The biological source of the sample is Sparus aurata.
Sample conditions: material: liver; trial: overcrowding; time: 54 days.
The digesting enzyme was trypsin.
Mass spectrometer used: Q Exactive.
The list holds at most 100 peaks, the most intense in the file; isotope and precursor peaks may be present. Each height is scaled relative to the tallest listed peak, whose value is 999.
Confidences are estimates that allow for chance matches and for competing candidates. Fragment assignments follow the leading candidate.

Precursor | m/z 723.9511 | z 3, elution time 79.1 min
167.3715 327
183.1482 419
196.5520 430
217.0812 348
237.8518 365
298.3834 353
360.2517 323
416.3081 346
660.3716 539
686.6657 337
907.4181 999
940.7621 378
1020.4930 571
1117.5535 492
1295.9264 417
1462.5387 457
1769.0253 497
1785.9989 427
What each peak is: y8 (907.42); y9 +I (1020.49); y10 +P (1117.55); b2 +DT (217.08)
Best hit: DTDC[Carbamidomethyl]C[Carbamidomethyl]GDNDPIDVC[Carbamidomethyl]EIGSK
ID confidence: 0.60
Competing matches: none of these, probability 0.40
Measured neutral mass: 2168.831 Da